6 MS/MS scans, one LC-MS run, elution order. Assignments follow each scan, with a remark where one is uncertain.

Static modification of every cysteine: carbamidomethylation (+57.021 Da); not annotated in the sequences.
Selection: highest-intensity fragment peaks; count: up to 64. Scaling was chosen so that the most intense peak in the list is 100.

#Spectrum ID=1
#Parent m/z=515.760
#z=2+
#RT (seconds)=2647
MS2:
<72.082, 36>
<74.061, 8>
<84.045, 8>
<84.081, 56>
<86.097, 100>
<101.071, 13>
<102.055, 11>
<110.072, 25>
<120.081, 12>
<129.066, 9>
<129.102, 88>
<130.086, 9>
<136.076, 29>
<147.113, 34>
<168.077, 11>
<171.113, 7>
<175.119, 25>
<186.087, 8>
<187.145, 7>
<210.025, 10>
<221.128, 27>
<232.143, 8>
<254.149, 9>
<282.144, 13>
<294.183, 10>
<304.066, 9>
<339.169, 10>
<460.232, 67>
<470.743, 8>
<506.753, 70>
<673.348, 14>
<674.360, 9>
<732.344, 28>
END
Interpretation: QGLGSQPMGR
Reliability: 85%
Alternative assignments: none in contention
Intensity explained: 47%
Order not fixed by the main ion series: Q1-G2, G4-Q6, P7-M8
Peak labels: 84.045 imm(Q-NH3), 86.097 imm(L/I), 101.071 a1, 168.077 b2-H2O, 171.113 int GL, 175.119 y1, 186.087 b2, 232.143 y2, 282.144 b3-NH3, 339.169 b4-NH3, 460.232 y4, 506.753 parent-H2O++, 732.344 y7

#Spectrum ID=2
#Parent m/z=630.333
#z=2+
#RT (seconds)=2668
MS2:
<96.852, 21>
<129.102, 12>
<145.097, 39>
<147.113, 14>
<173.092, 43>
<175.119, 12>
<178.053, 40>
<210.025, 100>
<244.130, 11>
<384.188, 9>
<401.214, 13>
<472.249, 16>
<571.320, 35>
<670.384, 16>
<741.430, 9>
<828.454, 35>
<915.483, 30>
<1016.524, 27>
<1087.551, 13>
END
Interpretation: no confident match

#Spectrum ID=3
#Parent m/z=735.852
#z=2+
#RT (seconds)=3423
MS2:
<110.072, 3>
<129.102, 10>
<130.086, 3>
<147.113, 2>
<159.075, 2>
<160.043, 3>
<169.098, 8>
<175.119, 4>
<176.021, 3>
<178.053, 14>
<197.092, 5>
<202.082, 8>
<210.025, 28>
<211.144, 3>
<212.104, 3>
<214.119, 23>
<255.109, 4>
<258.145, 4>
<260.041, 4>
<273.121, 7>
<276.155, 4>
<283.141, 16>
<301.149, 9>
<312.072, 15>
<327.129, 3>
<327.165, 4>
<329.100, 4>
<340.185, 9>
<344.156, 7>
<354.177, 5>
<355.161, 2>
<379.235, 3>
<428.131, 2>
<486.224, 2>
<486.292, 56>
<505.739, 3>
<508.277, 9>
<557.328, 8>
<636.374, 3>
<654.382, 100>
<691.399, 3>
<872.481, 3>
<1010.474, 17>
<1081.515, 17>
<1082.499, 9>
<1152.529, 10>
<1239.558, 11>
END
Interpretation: no reliable match

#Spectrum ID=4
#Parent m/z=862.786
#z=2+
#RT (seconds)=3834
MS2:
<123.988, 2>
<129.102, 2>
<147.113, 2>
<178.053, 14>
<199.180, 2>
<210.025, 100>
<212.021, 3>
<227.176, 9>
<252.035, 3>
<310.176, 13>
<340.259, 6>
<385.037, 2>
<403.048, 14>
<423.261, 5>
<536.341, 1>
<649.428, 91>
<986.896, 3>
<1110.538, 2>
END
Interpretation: unassigned

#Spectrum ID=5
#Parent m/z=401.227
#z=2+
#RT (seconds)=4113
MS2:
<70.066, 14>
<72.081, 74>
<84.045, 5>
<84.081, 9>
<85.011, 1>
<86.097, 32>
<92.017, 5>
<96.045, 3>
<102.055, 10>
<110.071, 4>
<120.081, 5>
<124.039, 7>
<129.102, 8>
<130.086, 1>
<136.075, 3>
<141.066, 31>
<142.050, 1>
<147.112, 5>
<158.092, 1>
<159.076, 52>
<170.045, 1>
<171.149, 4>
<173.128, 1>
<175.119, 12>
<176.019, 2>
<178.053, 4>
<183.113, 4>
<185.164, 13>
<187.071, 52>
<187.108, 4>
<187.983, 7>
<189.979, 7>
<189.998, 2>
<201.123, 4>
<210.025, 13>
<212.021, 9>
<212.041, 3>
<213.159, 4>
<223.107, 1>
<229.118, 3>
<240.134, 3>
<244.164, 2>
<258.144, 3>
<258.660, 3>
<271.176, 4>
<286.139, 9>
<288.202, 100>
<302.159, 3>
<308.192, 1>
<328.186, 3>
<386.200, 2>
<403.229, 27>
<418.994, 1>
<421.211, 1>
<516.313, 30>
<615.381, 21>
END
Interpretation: GEVLDLR
Reliability: 70%
Alternative assignments: none in contention
Peak labels: 72.081 imm(V), 84.045 imm(E-H2O), 86.097 imm(L/I), 102.055 imm(E), 158.092 y1-NH3, 159.076 a2, 175.119 y1, 185.164 int VL-CO, 187.071 b2, 201.123 int EV-CO, 213.159 int VL, 229.118 int EV, 258.144 a3, 258.660 y4++, 271.176 y2-NH3, 286.139 b3, 288.202 y2, 308.192 y5++, 328.186 int VLD, 386.200 y3-NH3, 403.229 y3, 516.313 y4, 615.381 y5

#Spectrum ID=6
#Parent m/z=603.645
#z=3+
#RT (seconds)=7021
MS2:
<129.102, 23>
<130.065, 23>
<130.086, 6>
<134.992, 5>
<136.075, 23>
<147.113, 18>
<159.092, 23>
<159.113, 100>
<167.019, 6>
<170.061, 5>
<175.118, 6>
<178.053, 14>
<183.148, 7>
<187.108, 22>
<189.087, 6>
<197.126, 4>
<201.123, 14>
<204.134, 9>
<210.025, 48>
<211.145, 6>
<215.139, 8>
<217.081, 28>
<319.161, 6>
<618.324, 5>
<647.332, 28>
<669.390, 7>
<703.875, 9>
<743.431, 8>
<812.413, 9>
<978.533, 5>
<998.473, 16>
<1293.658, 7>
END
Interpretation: unassigned

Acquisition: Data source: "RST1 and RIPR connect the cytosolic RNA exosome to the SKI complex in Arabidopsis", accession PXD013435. Organism(s): Arabidopsis thaliana. Flower buds lysed in Tris/NaCl/Triton buffer; anti-GFP (or anti-HA control) magnetic microbead IP on MACS columns; on-bead elution, trypsin digestion; nanoLC-MS/MS on EASY-nLC 1000 with Q Exactive Plus. Sample conditions: strain: Col-0; material: flower buds. Digestion: trypsin.